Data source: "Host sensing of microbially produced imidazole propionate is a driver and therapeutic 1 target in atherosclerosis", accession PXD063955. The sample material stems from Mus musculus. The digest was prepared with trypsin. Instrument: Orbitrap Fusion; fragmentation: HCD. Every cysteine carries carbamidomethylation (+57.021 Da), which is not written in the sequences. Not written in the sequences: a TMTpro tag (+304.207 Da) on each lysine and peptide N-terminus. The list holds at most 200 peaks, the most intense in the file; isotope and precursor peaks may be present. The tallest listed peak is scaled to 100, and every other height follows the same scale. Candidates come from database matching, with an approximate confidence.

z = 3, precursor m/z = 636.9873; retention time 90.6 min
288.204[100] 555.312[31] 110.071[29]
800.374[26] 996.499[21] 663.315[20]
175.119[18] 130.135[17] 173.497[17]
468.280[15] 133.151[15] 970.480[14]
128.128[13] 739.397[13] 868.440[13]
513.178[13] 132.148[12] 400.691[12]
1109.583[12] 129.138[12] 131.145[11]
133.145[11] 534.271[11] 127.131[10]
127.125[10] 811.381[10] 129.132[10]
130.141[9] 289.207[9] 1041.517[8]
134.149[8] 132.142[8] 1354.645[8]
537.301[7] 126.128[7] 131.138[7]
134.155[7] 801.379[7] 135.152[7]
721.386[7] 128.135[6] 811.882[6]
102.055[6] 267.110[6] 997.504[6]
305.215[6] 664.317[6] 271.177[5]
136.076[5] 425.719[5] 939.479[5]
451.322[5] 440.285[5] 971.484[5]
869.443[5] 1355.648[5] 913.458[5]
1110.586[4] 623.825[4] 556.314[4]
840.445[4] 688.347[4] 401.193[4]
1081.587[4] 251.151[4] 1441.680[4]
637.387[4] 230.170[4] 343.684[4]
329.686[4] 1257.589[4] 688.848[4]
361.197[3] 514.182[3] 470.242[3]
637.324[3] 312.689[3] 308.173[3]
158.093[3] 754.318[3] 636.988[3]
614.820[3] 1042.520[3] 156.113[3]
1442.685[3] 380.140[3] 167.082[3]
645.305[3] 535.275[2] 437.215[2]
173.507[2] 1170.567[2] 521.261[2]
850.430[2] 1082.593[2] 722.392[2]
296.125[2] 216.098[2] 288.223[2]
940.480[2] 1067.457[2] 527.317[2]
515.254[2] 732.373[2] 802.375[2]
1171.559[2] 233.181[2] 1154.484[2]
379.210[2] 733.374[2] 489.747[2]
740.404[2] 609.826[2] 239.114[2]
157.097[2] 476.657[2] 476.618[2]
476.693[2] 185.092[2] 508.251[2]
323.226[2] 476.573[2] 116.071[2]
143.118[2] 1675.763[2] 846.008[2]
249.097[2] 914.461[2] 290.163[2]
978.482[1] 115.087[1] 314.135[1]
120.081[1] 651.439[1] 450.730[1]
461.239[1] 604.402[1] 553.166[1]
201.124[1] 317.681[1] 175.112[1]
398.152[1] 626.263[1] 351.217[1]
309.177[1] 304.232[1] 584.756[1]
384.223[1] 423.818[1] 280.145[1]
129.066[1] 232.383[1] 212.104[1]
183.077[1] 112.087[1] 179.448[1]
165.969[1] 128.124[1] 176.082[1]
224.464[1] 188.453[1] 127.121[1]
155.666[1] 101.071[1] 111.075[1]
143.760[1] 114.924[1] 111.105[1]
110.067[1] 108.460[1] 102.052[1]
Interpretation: YSPSEAGLHEMDIR
Chance of being right: 99%
Modified residues: only the fixed ones
Calculated monoisotopic mass: 1907.9372 Da
Precursor error: +1.5 ppm
Share of listed intensity explained: 85%
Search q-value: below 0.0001
Neutral mass: 1907.940 Da
Order not shown by the fragments: M11-D12
Peak assignments: 101.071 = internal AG-CO; 102.055 = imm. E; 110.071 = imm. H; 111.075 = imm. H isotope; 112.087 = imm. R-NH3; 126.128 = reporter; 127.121 = reporter; 127.125 = reporter; 127.131 = reporter; 128.124 = reporter; 128.128 = reporter; 128.135 = reporter; 129.066 = internal AG; 129.132 = reporter; 129.138 = reporter; 130.135 = reporter; 130.141 = reporter; 131.138 = reporter; 131.145 = reporter; 132.142 = reporter; 132.148 = reporter; 133.145 = reporter; 133.151 = reporter; 134.149 = reporter; 134.155 = reporter; 135.152 = reporter; 136.076 = imm. Y; 157.097 = internal SP-CO; 158.093 = y1-NH3; 167.082 = internal SP-H2O; 175.119 = y1; 185.092 = internal SP; 239.114 = internal HE-CO; 249.097 = internal HE-H2O; 251.151 = internal LH; 267.110 = internal HE; 271.177 = y2-NH3; 288.204 = y2; 289.207 = y2 isotope; 296.125 = internal PSE-H2O; 305.215 = cleaved tag; 308.173 = internal GLH; 309.177 = internal GLH isotope; 314.135 = internal PSE; 379.210 = internal AGLH; 380.140 = internal HEM-H2O; 398.152 = internal HEM; 400.691 = y6++; 401.193 = y6++ isotope; 437.215 = internal GLHE; 440.285 = a1; 468.280 = b1; 513.178 = internal HEMD; 514.182 = internal HEMD isotope; 521.261 = y9++; 527.317 = a2; 534.271 = y4; 535.275 = y4 isotope; 537.301 = b2-H2O; 555.312 = b2; 556.314 = b2 isotope; 614.820 = b9-H2O++; 623.825 = b9++; 636.988 = prec+++; 637.324 = prec+++ isotope; 645.305 = y5-H2O; 663.315 = y5; 664.317 = y5 isotope; 688.347 = b10++; 688.848 = b10++ isotope; 721.386 = b4-H2O; 722.392 = b4-H2O isotope; 739.397 = b4; 740.404 = b4 isotope; 800.374 = y6; 801.379 = y6 isotope; 802.375 = y6 2nd isotope; 811.381 = b12++; 811.882 = b12++ isotope; 840.445 = a5; 850.430 = b5-H2O; 868.440 = b5; 869.443 = b5 isotope; 913.458 = y7; 914.461 = y7 isotope; 939.479 = b6; 940.480 = b6 isotope; 970.480 = y8; 971.484 = y8 isotope; 978.482 = b7-H2O; 996.499 = b7; 997.504 = b7 isotope; 1041.517 = y9; 1042.520 = y9 isotope; 1081.587 = a8; 1082.593 = a8 isotope; 1109.583 = b8; 1110.586 = b8 isotope; 1170.567 = y10; 1257.589 = y11; 1354.645 = y12; 1355.648 = y12 isotope; 1441.680 = y13; 1442.685 = y13 isotope